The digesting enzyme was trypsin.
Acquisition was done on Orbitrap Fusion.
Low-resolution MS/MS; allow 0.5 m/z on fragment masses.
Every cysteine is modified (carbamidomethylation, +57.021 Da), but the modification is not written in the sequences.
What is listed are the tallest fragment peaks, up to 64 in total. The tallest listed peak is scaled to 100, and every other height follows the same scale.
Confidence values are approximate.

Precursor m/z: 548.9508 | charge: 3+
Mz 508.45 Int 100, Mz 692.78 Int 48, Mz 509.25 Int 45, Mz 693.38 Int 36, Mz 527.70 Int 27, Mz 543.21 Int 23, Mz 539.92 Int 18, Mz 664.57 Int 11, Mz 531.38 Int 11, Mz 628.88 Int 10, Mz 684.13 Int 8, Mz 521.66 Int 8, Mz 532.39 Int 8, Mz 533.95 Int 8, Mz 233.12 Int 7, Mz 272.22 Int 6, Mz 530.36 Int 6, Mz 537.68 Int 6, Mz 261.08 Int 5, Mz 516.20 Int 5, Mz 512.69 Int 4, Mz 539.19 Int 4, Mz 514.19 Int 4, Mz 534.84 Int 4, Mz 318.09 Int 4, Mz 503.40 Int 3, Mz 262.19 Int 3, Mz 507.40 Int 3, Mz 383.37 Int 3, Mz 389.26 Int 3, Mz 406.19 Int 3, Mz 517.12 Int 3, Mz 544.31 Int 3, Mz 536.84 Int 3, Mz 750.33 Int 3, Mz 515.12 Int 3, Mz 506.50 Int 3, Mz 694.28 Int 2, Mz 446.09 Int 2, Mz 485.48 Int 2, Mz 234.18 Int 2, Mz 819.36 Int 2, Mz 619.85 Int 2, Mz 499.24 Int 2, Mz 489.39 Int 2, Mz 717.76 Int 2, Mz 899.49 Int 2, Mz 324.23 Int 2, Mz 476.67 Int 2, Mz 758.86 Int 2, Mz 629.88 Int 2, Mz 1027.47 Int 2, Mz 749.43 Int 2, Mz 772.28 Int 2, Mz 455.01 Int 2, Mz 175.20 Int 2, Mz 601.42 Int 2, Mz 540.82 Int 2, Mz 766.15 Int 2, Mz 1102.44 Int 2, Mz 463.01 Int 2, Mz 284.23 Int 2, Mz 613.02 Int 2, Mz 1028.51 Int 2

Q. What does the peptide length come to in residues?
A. It has 16 residues.

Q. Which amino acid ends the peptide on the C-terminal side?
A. R, arginine.

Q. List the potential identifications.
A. M(+15.99)LGATKPADSNPGTIR - high, 98%

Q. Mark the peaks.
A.
* 446.09 = y4+
* 272.22 = y5++
* 1027.47 = y10+
* 514.19 = y10++
* 664.57 = y13++
* 692.78 = y14++
* 261.08 = b2+
* 318.09 = b3+
* 1102.44 = b11+
* 233.12 = a2+
* 628.88 = b13++ or y12++
* 684.13 = y14-H2O++ or y14-NH3++
* 1028.51 = y10+ iso1

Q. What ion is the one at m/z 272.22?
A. Assignment for m/z 272.22: y5++, i.e. the last 5 residues (PGTIR), charge 2+.